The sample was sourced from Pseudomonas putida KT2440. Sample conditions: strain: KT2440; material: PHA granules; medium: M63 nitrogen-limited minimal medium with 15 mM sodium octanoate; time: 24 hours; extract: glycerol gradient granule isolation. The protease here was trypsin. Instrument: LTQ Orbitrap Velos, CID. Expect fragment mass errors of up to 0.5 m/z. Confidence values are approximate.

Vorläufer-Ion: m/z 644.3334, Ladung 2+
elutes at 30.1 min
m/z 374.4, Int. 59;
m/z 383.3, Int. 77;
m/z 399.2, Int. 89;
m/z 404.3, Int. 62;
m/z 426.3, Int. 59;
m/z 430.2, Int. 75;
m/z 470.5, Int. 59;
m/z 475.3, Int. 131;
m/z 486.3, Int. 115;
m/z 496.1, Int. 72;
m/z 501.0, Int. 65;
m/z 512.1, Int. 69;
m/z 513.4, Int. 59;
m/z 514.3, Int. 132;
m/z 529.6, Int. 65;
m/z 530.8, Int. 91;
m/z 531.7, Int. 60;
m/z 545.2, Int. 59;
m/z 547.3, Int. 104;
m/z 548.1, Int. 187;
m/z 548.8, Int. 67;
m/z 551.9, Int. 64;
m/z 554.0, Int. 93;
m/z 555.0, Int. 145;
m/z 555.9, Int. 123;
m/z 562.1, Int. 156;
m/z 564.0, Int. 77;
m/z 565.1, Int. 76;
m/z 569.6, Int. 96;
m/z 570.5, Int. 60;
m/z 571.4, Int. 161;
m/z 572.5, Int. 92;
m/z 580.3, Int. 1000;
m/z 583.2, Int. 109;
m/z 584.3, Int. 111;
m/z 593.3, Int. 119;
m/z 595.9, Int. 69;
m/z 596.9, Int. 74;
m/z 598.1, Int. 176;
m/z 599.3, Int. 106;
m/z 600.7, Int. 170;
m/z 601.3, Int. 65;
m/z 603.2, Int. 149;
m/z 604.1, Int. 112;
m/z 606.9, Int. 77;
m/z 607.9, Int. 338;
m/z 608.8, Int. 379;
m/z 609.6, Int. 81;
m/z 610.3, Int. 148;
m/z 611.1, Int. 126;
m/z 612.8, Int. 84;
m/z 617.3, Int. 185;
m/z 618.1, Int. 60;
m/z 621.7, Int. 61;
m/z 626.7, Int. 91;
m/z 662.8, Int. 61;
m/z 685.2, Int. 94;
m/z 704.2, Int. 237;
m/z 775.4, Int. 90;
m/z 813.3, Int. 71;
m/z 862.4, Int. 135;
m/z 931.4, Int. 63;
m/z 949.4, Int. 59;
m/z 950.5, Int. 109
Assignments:
| m/z | ion |
|---|---|
| 580.3 | y11^2 |
| 704.2 | y6 |
| 603.2 | y5 |
| 862.4 | y8 |
| 475.3 | y4 or y9^2 |
| 584.3 | b7 |
| 685.2 | b8 |
| 775.4 | y7 |
| 813.3 | b9 |
| 931.4 | y9-H2O |
| 404.3 | y3 |
| 513.4 | b6 |
| 426.3 | b5 |
| 949.4 | y9 |
Interpretation: GAPLSSATQATQR
How sure: high, 99%
Formula: C52H90N18O20
Calculated mass: 1286.6579 Da
Precursor mass error: -4.4 ppm
Bonds covered: 8 of 12
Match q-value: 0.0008
Protein match: Cytochrome c-type biogenesis protein (cycH, A0A140FWM3)
Organism: Pseudomonas putida
Precursor neutral mass: 1286.652 Da
Order taken from the database: G1-A2, P3-L4, T11-R13